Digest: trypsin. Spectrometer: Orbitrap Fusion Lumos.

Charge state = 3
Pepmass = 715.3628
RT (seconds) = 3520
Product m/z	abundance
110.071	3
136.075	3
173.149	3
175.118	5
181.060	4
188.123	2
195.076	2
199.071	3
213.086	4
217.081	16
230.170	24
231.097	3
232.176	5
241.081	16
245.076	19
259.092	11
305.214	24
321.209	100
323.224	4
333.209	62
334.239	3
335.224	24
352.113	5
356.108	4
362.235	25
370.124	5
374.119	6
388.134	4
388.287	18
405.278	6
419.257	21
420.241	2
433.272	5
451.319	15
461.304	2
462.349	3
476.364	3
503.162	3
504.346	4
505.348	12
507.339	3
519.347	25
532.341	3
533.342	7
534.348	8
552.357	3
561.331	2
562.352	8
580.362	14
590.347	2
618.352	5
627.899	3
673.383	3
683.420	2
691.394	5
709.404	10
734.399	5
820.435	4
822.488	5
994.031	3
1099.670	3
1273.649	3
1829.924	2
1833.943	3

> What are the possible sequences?
1) DEEEEEEK[TMTpro]LEEK[TMTpro], probability 0.99

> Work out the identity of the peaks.
217.081 (a(2)) | 245.076 (b(2)) | 305.214 (tag ion) | 356.108 (b(3)-H2O) | 374.119 (b(3)) | 451.319 (y(1)) | 503.162 (b(4)) | 562.352 (y(2)-H2O) | 580.362 (y(2)) | 627.899 (y(5)++) | 683.420 (y(6)-H2O++) | 691.394 (y(3)-H2O) | 709.404 (y(3)) | 822.488 (y(4))